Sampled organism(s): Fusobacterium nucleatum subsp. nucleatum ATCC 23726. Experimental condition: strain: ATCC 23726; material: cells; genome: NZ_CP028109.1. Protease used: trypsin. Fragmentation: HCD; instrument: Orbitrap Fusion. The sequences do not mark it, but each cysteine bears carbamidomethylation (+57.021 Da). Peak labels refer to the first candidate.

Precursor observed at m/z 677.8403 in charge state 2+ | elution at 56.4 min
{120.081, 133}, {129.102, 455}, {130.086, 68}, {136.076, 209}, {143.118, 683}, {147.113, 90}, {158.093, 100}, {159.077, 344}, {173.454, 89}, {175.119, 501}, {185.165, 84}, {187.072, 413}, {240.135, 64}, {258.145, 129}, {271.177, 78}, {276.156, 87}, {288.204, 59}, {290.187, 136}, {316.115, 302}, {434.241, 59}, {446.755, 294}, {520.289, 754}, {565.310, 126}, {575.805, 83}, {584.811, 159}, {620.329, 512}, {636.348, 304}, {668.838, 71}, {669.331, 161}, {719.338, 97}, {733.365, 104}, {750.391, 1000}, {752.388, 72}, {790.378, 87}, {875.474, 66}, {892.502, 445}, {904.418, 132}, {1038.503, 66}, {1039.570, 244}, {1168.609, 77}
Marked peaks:
175.119,y1+
288.204,y2+
565.310,y4+
636.348,y5+
750.391,y6+
892.502,y7+
446.755,y7++
1039.570,y8+
520.289,y8++
1168.609,y9+
584.811,y9++
620.329,y10++
187.072,b2+
316.115,b3+
719.338,b6+
790.378,b7+
904.418,b8+
158.093,y1-NH3+
271.177,y2-NH3+
434.241,y3-NH3+
733.365,y6-NH3+
875.474,y7-NH3+
575.805,y9-H2O++
159.077,a2+
668.838,p-H2O++
669.331,p-NH3++
290.187,internal FK[+14.0157]
120.081,Imm-F
136.076,Imm-Y
Best hit: DAEFK[+14.0157]NANYLR
Chance of being right: 90%
Alternatives: none in contention
Mods: methylation on K5 | Elemental formula: C60H91N17O19 | Monoisotopic mass: 1353.6677 Da | Intensity explained: 79% | Bonds covered: 10 of 10 | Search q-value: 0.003 | Source protein: Autotransporter domain-containing protein (HMPREF0397_1414, D5RDX9) | Position in protein: 620-630